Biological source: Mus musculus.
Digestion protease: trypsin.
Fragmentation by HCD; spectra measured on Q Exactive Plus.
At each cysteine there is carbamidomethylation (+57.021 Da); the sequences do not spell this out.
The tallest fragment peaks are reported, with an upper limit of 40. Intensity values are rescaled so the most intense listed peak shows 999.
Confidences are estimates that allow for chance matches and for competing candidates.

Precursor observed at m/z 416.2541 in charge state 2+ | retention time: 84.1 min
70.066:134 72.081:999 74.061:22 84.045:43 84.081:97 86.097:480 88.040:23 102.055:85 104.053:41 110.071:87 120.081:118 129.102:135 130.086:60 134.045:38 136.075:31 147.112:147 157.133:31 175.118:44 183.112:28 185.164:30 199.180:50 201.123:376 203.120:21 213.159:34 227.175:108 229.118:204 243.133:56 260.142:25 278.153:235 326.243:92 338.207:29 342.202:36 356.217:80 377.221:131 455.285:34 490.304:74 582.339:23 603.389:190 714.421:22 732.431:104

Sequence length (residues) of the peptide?
It has 7 residues.

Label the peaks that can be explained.
147.112 y1; 278.153 y2; 377.221 y3; 490.304 y4; 603.389 y5; 732.431 y6; 229.118 b2; 342.202 b3; 455.285 b4; 129.102 y1-H2O; 130.086 y1-NH3; 260.142 y2-H2O; 714.421 y6-H2O; 201.123 a2; 185.164 internal-LV-CO; 199.180 internal-LL-CO; 213.159 internal-LV; 227.175 internal-LL; 243.133 internal-EL; 326.243 internal-LLV; 338.207 internal-ELL-H2O; 356.217 internal-ELL; 72.081 immonium V; 84.045 immonium E-H2O; 84.081 immonium K-NH3; 86.097 immonium L/I; 102.055 immonium E; 104.053 immonium M

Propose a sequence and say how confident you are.
VELLVMK
Chance of being right: 0.99

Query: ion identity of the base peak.
The ion immonium V accounts for m/z 72.081: the immonium ion of valine.

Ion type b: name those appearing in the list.
b2, b3 and b4.

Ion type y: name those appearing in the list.
y1, y2, y3, y4, y5 and y6.

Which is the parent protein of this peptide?
26S proteasome non-ATPase regulatory subunit 13 (Psmd13, Q9WVJ2), residues 307 to 313.